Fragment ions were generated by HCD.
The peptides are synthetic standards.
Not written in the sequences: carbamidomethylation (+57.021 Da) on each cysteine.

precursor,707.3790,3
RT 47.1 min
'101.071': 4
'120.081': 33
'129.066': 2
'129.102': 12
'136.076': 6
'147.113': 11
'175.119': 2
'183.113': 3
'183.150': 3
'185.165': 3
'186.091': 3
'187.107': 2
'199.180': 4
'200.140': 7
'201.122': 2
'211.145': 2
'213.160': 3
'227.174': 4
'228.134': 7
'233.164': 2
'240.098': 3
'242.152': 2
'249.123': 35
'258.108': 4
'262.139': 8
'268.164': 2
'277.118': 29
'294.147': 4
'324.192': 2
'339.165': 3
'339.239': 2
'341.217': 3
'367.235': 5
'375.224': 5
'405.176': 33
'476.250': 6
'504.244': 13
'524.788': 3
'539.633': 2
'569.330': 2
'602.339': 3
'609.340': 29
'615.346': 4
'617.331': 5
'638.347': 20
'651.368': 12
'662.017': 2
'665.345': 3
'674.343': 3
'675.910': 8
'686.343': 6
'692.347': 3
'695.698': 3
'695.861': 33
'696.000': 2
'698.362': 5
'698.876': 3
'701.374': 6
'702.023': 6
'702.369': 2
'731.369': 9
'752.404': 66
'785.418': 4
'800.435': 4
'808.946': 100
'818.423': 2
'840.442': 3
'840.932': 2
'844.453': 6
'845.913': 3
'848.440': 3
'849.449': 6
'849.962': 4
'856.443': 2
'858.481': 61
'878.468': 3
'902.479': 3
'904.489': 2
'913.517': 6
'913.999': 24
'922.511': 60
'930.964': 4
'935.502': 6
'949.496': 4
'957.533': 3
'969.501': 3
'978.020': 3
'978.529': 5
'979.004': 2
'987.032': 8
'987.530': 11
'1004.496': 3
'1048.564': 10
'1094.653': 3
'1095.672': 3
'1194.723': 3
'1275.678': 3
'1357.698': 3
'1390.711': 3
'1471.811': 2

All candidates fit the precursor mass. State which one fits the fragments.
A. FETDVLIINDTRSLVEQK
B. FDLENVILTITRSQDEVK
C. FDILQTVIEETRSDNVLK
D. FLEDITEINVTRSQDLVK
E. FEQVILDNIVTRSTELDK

Final answer: E, FEQVILDNIVTRSTELDK. For the b and y ions, the match counts are 6 for A, 4 for B, 6 for C, 3 for D and 20 for E.

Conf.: 99%
Fragment annotation:
101.071  imm. Q
120.081  imm. F
129.102  y1-H2O
147.113  y1
183.113  internal VT-H2O
185.165  internal VI-CO
199.180  internal IL-CO
200.140  internal QV-CO
201.122  internal VT
213.160  internal VI
227.174  internal IL
228.134  internal QV
240.098  internal EQ-H2O
249.123  a2
258.108  internal EQ
262.139  y2
277.118  b2
341.217  internal QVI
375.224  y3
405.176  b3
476.250  a4
504.244  b4
524.788  y9++
615.346  y16+++
617.331  b5
638.347  y11++
674.343  y6-H2O
692.347  y6
695.861  y12++
701.374  precursor-H2O+++
752.404  y13++
848.440  y7
849.962  y15-NH3++
858.481  y15++
913.999  y16-NH3++
922.511  y16++
949.496  y8
978.020  y17-H2O++
978.529  y17-H2O++ M+1
979.004  b17-NH3++
987.032  y17++
987.530  y17++ M+1
1048.564  y9
1275.678  y11
1390.711  y12